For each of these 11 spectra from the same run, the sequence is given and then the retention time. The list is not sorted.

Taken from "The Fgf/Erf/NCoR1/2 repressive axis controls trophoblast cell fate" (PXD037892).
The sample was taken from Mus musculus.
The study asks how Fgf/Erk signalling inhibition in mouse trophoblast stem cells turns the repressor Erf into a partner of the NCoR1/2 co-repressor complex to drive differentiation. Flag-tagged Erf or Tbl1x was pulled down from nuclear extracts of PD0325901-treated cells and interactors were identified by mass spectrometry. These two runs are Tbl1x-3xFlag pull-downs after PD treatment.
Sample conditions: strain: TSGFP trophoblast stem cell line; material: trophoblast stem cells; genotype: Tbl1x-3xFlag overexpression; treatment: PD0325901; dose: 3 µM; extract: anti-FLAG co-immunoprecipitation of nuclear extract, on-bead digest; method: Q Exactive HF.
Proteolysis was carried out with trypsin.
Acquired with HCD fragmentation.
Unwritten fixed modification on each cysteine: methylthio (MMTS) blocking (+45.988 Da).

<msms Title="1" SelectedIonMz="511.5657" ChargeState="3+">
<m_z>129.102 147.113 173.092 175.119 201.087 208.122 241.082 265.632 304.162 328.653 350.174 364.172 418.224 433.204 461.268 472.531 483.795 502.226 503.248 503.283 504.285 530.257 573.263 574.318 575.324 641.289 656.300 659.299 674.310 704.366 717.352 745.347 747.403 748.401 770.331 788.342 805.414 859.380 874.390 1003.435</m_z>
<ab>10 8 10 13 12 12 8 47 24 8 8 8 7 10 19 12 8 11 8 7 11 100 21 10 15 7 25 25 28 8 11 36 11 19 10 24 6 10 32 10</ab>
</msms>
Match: DRTEATAEEPEER [secure, 99%]
Ion assignments: 173.092 (AT internal) | 175.119 (y_1) | 201.087 (EA internal) | 265.632 (y_4++) | 304.162 (y_2) | 328.653 (b_6-H2O++) | 364.172 (b_7-H2O++) | 433.204 (y_3) | 502.226 (b_4) | 530.257 (y_4) | 573.263 (b_5) | 641.289 (y_5-H2O) | 656.300 (b_6-H2O) | 659.299 (y_5) | 674.310 (b_6) | 717.352 (a_7) | 745.347 (b_7) | 770.331 (y_6-H2O) | 788.342 (y_6) | 859.380 (y_7) | 874.390 (b_8) | 1003.435 (b_9)
tR = 31.9 min

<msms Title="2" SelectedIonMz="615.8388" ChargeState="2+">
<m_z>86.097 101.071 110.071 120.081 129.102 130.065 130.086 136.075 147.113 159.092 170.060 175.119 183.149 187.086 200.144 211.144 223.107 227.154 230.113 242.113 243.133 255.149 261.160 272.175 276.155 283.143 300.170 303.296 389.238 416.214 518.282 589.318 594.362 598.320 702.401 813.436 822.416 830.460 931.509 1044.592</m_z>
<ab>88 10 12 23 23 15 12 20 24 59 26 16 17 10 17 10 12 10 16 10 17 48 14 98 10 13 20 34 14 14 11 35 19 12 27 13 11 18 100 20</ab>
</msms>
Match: WLTQIAELEK [secure, 99%]
Ion assignments: 86.097 (imm. L/I) | 101.071 (imm. Q) | 129.102 (y_1-H2O) | 130.086 (y_1-NH3) | 147.113 (y_1) | 159.092 (imm. W) | 230.113 (TQ internal) | 243.133 (EL internal) | 272.175 (a_2) | 276.155 (y_2) | 300.170 (b_2) | 389.238 (y_3) | 518.282 (y_4) | 589.318 (y_5) | 702.401 (y_6) | 813.436 (y_7-NH3) | 830.460 (y_7) | 931.509 (y_8) | 1044.592 (y_9)
tR = 126.3 min

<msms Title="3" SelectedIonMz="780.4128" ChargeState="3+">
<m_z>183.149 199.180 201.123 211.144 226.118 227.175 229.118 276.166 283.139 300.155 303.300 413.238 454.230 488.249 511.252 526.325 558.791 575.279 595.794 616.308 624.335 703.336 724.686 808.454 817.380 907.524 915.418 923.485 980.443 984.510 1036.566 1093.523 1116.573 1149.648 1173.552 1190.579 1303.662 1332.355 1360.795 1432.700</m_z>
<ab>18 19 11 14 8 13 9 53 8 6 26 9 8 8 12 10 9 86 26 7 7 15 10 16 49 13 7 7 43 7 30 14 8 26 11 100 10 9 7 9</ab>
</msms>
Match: ILEGLGPQVELPLYNQPSDTR [secure, 99%]
Ion assignments: 183.149 (LP-CO internal) | 199.180 (a_2) | 201.123 (VE-CO internal) | 211.144 (LP internal) | 226.118 (PQ internal) | 227.175 (b_2) | 229.118 (VE internal) | 276.166 (y_2) | 283.139 (GPQ internal) | 300.155 (LEG internal) | 413.238 (b_4) | 454.230 (PQVE internal) | 488.249 (PLYN internal) | 526.325 (b_5) | 575.279 (y_5) | 595.794 (y_10++) | 616.308 (PLYNQ internal) | 703.336 (y_6) | 808.454 (b_8) | 817.380 (y_7) | 907.524 (b_9) | 980.443 (y_8) | 1036.566 (b_10) | 1093.523 (y_9) | 1149.648 (b_11) | 1173.552 (y_10-NH3) | 1190.579 (y_10) | 1303.662 (y_11) | 1432.700 (y_12)
tR = 159.6 min

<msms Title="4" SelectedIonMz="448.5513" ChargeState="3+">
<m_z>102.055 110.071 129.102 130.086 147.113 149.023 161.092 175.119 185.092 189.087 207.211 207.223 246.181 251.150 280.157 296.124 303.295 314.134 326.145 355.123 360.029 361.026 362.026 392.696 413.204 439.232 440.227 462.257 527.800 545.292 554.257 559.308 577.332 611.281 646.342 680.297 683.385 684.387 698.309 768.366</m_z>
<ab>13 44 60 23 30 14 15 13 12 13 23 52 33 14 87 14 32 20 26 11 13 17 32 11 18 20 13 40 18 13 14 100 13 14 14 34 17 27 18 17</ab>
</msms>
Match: TSHLDGSSPSEVK [secure, 99%]
Ion assignments: 102.055 (imm. E) | 110.071 (imm. H) | 129.102 (y_1-H2O) | 130.086 (y_1-NH3) | 147.113 (y_1) | 161.092 (a_2) | 185.092 (SP internal) | 189.087 (b_2) | 246.181 (y_2) | 251.150 (HL internal) | 280.157 (y_5++) | 296.124 (PSE-H2O internal) | 314.134 (PSE internal) | 326.145 (b_3) | 413.204 (PSEV internal) | 439.232 (b_4) | 462.257 (y_4) | 554.257 (b_5) | 559.308 (y_5) | 611.281 (b_6) | 646.342 (y_6) | 680.297 (b_7-H2O) | 698.309 (b_7)
tR = 29.0 min

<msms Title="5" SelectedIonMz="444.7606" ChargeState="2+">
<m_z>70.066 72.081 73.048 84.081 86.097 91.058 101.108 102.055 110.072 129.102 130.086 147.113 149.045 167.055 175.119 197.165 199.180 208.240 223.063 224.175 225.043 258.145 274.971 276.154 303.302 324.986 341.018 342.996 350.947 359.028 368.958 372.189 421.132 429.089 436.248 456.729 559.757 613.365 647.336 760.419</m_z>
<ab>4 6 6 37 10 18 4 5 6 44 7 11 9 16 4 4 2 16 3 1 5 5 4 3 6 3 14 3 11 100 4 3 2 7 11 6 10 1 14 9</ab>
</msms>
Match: KLGSNIEK [probable, 95%]
Ion assignments: 84.081 (imm. K-NH3) | 86.097 (imm. L/I) | 101.108 (a_1) | 102.055 (imm. E) | 129.102 (y_1-H2O) | 130.086 (y_1-NH3) | 147.113 (y_1) | 224.175 (b_2-H2O) | 258.145 (y_2-H2O) | 276.154 (y_2) | 436.248 (precursor-NH3++) | 613.365 (b_6) | 647.336 (y_6) | 760.419 (y_7)
tR = 18.4 min

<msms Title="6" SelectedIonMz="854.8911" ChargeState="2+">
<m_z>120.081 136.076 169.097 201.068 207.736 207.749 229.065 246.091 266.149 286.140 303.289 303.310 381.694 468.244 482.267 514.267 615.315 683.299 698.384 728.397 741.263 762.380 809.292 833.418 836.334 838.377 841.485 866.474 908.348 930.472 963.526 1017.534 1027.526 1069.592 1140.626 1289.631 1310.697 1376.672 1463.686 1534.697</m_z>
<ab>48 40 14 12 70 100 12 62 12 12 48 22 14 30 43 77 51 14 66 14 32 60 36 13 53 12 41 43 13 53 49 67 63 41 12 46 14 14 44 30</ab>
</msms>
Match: MNSSCADILLFASYK [secure, 99%]
Ion assignments: 120.081 (imm. F) | 136.076 (imm. Y) | 229.065 (b_2-NH3) | 246.091 (b_2) | 468.244 (y_4) | 615.315 (y_5) | 728.397 (y_6) | 841.485 (y_7) | 1069.592 (y_9) | 1140.626 (y_10) | 1289.631 (y_11) | 1376.672 (y_12) | 1463.686 (y_13)
tR = 177.2 min

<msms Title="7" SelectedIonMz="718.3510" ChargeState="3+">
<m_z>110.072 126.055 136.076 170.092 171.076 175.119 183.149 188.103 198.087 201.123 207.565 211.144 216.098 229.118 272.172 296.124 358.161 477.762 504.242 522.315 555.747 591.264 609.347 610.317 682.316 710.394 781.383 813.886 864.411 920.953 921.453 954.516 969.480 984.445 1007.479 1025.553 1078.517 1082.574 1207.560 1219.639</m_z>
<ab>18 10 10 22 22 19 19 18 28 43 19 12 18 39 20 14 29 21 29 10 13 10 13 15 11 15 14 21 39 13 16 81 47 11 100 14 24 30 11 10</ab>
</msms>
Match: QSPLTYEDHGAPFTSHLPR [secure, 99%]
Ion assignments: 110.072 (imm. H) | 136.076 (imm. Y) | 175.119 (y_1) | 183.149 (PL-CO internal) | 188.103 (a_2) | 198.087 (b_2-H2O) | 211.144 (PL internal) | 216.098 (b_2) | 272.172 (y_2) | 296.124 (b_3-NH3) | 477.762 (y_8++) | 522.315 (y_4) | 555.747 (b_10-H2O++) | 591.264 (b_11-H2O++) | 609.347 (y_5) | 610.317 (y_11++) | 710.394 (y_6) | 813.886 (y_14++) | 864.411 (y_15++) | 920.953 (y_16++) | 921.453 (y_16++ M+1) | 954.516 (y_8) | 969.480 (y_17++) | 1025.553 (y_9) | 1082.574 (y_10) | 1219.639 (y_11)
tR = 93.5 min

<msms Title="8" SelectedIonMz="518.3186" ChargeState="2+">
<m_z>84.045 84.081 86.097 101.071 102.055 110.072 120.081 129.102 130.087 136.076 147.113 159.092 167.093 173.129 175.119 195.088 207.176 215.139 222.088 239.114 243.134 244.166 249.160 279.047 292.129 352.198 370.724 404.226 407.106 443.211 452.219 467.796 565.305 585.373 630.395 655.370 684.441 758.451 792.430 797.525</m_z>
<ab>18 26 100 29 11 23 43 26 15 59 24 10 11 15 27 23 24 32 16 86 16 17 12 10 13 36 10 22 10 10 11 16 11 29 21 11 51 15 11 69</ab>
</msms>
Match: THLVSIPLR [secure, 99%]
Ion assignments: 86.097 (imm. L/I) | 110.072 (imm. H) | 175.119 (y_1) | 239.114 (b_2) | 352.198 (b_3) | 467.796 (y_8++) | 585.373 (y_5) | 684.441 (y_6) | 797.525 (y_7)
tR = 73.0 min

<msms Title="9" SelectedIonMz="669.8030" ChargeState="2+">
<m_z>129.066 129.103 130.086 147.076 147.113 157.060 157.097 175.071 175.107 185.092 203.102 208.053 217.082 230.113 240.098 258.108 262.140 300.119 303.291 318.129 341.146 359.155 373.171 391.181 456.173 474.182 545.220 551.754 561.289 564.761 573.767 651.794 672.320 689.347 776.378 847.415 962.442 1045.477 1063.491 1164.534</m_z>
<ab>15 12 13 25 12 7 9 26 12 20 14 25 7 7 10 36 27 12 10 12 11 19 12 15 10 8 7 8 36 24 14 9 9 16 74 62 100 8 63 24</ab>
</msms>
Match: SSTTDASQGLEDK [secure, 99%]
Ion assignments: 129.103 (y_1-H2O) | 130.086 (y_1-NH3) | 147.076 (a_2) | 147.113 (y_1) | 157.060 (b_2-H2O) | 175.071 (b_2) | 175.107 (TT-CO internal) | 185.092 (TT-H2O internal) | 203.102 (TT internal) | 217.082 (TD internal) | 258.108 (b_3-H2O) | 262.140 (y_2) | 300.119 (TTD-H2O internal) | 318.129 (TTD internal) | 359.155 (b_4-H2O) | 373.171 (y_3-H2O) | 391.181 (y_3) | 474.182 (b_5-H2O) | 545.220 (b_6-H2O) | 561.289 (y_5) | 573.767 (y_11-H2O++) | 672.320 (y_6-NH3) | 689.347 (y_6) | 776.378 (y_7) | 847.415 (y_8) | 962.442 (y_9) | 1045.477 (y_10-H2O) | 1063.491 (y_10) | 1164.534 (y_11)
tR = 39.2 min

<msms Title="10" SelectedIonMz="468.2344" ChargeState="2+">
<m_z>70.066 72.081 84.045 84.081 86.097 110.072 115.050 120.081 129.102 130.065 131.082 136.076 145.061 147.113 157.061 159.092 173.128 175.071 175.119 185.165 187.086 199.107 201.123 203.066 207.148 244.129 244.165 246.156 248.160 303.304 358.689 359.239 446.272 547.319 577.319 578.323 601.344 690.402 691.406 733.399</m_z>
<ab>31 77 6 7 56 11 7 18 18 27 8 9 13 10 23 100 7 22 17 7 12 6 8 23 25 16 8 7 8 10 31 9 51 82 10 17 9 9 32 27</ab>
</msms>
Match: SDWTSLAR [secure, 99%]
Ion assignments: 86.097 (imm. L/I) | 159.092 (imm. W) | 173.128 (SL-CO internal) | 175.071 (a_2) | 175.119 (y_1) | 201.123 (SL internal) | 203.066 (b_2) | 246.156 (y_2) | 358.689 (y_6-NH3++) | 359.239 (y_3) | 446.272 (y_4) | 547.319 (y_5) | 733.399 (y_6)
tR = 89.1 min

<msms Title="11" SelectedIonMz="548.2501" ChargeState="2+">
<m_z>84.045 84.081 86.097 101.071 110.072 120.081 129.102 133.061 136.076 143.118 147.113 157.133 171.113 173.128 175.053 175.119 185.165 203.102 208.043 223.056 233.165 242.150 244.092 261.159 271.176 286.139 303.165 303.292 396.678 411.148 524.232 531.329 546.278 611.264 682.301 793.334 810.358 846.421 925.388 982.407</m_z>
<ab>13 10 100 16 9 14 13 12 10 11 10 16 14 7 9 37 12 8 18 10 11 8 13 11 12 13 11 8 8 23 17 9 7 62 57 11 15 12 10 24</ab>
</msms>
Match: LGDQASISCR [secure, 99%]
Ion assignments: 84.045 (imm. Q-NH3) | 86.097 (imm. L/I) | 101.071 (imm. Q) | 143.118 (a_2) | 171.113 (b_2) | 175.119 (y_1) | 244.092 (DQ internal) | 286.139 (b_3) | 396.678 (y_7-H2O++) | 411.148 (y_3) | 524.232 (y_4) | 611.264 (y_5) | 682.301 (y_6) | 793.334 (y_7-NH3) | 810.358 (y_7) | 925.388 (y_8) | 982.407 (y_9)
tR = 75.0 min